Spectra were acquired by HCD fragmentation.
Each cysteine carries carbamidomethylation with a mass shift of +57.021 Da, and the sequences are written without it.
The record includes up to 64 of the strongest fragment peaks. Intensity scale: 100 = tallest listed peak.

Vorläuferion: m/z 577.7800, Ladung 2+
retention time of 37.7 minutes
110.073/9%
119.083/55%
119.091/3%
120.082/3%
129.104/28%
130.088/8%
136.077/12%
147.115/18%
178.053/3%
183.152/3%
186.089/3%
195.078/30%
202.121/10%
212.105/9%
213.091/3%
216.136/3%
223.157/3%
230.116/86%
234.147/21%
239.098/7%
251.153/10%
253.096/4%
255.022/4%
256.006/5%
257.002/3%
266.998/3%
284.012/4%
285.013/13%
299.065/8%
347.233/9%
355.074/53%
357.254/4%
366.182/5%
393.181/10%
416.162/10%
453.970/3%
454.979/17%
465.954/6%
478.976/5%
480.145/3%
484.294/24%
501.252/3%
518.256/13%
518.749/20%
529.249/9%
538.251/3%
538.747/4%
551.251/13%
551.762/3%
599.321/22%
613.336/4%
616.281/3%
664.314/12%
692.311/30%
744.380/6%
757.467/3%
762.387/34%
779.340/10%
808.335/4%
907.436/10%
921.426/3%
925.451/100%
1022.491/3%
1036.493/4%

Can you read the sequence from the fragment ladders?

Since the precursor at m/z 577.7800 has charge 2+, its neutral mass is 1153.545 Da.

The y ions, taken from the C-terminus, build up from water plus a proton (19.018):
y1 147.115: +128.097 = K
y2 234.147: +87.032 = S
y3 347.233: +113.086 = L/I
y4 484.294: +137.061 = H
y5 599.321: +115.027 = D
y6 762.387: +163.066 = Y
y7 925.451: +163.064 = Y
The gap from the last y ion to the whole peptide (MH+) is 229.10, which corresponds to possibly Q + T (order not shown)

From the N-terminus, the b series, with one proton (1.007) as its origin:
b2 230.116: +229.109 = possibly Q + T (order not shown)
b3 393.181: +163.065 = Y
b(n) 808.335: +415.154 = an unread stretch
b(n) 921.426: +113.091 = L/I
From the last b ion to the whole peptide (MH+ - H2O): 215.12 = possibly K + S (order not shown)

Sequence with mass gaps: <gap 229.109>YYDHLSK. Read L as L or I.

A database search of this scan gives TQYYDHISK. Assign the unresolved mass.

The gap of 229.109 is TQ, calculated 229.106.
Peptide mass: 1153.540 Da (calculated).

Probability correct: 99%
What each peak is:
mz,ion
147.115,y1 +K
234.147,y2 +S
347.233,y3 +I
484.294,y4 +H
599.321,y5 +D
762.387,y6 +Y
925.451,y7 +Y
230.116,b2 +TQ
393.181,b3 +Y
808.335,b6 +YDH
921.426,b7 +I
129.104,y1-H2O
130.088,y1-NH3
216.136,y2-H2O
744.380,y6-H2O
907.436,y7-H2O
1036.493,y8-NH3
518.256,y8-H2O(2+)
518.749,y8-NH3(2+)
212.105,b2-H2O
213.091,b2-NH3
202.121,a2
223.157,int(HI-CO)
251.153,int(HI)
253.096,int(DH)
366.182,int(DHI)
416.162,int(YDH)
529.249,int(YDHI)
110.073,immonium H
136.077,immonium Y